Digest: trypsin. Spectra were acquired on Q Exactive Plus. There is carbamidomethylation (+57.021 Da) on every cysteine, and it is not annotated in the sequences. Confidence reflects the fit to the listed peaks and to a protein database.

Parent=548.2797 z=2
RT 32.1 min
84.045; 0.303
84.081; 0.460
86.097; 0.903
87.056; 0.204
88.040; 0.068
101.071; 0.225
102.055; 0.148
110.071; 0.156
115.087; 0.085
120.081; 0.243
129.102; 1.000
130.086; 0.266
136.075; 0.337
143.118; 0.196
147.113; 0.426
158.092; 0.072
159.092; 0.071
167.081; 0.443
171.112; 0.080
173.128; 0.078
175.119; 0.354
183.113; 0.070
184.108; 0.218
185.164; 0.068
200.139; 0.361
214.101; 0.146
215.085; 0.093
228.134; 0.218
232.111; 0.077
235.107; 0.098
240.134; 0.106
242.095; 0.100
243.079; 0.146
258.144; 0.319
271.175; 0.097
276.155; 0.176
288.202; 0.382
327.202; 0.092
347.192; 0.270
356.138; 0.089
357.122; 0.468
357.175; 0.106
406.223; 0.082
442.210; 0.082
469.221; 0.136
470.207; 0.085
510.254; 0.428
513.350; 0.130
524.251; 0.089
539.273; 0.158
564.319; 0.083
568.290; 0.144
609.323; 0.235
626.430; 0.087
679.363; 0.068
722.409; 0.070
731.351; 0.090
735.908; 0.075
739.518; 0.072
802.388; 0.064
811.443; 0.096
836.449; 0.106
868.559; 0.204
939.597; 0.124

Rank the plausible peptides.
{"QMNLVYAEK": "99%"}

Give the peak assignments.
129.102,y1-H2O
86.097,immonium L/I
357.122,b3-NH3
84.081,immonium K-NH3
510.254,y4
147.113,y1
200.139,int(NL-CO)
136.075,immonium Y
258.144,y2-H2O
84.045,immonium E-H2O
347.192,y3
130.086,y1-NH3
609.323,y5
101.071,a1
228.134,int(NL)
87.056,immonium N
276.155,y2
539.273,prec-H2O^2+
102.055,immonium E
243.079,b2-NH3
568.290,b5-H2O
469.221,b4-H2O
836.449,y7
242.095,b2-H2O
235.107,int(YA)
327.202,int(NLV)
731.351,b6-H2O
356.138,b3-H2O
470.207,b4-NH3
232.111,a2
722.409,y6
802.388,b7-H2O

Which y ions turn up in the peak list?
y1, y2, y3, y4, y5, y6 and y7.

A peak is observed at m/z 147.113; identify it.
m/z 147.113 represents y1, namely the last residue (K), charge 1+.

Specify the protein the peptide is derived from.
Annexin (PHATR_44109, B5Y5D4), residues 219 to 227.

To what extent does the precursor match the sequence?
The computed m/z is 548.2788; the error is therefore +1.7 ppm.